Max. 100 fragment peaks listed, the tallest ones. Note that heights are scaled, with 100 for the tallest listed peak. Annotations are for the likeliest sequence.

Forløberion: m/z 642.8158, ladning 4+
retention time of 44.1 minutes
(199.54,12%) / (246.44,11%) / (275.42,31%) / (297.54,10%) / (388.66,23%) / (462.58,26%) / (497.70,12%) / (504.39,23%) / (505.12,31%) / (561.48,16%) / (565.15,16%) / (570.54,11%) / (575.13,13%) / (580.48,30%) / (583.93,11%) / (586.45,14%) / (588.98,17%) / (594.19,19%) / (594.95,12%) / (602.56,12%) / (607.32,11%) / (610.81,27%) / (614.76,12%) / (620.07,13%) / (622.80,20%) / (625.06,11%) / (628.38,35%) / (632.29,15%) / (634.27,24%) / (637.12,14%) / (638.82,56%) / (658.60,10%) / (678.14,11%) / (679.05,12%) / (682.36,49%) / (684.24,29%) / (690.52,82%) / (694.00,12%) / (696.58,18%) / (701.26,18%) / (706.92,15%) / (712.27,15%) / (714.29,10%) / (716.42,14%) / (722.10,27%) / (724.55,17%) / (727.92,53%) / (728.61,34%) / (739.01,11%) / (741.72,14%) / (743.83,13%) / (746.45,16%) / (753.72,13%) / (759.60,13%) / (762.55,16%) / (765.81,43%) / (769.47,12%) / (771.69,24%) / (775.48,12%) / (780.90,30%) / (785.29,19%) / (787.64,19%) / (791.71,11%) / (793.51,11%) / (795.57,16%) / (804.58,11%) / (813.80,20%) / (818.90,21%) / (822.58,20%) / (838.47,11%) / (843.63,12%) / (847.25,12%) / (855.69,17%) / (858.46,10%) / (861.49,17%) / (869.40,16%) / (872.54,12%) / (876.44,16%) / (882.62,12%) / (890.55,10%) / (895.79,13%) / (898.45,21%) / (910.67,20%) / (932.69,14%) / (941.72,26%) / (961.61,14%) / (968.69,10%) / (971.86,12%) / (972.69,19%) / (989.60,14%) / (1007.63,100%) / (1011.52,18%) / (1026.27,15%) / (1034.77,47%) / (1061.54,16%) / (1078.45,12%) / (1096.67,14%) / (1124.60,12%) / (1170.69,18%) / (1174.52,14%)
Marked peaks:
y2+ +VK	246.44
y6+	696.58
y7+ +V	795.57
y8+ +D	910.67
y9+ +P	1007.63
y10+ +Y	1170.69
y14++	787.64
y17++ +GNH	941.72
y17+++	628.38
y18++ +W	1034.77
y19+++ +I	727.92
y20+++ +I	765.81
b2+ +NC[Carbamidomethyl]	275.42
b7+	858.46
Candidate: NC[Carbamidomethyl]IIWGNHSSTQYPDVNHAKVK
Confidence in the match: 99%
Could also be: nothing close
Calculated mass: 2567.2339 Da | Precursor mass error: +0.1 ppm | Bonds covered: 12 of 21 | Source protein: Malate dehydrogenase (MDH1, A0A6J0UFW8) | Protein positions: 180-201 | Organism: Pogona vitticeps | Neutral mass: 2567.234 Da | Residues whose order the peaks leave open: N1-C2, G6-N7, S9-Q12, N17-K20, V21-K22

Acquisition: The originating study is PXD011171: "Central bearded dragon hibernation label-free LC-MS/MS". The sample derives from Pogona vitticeps. The digest was prepared with trypsin. Mass spectrometer used: Orbitrap Fusion Lumos. Fragment tolerance: 0.5 m/z.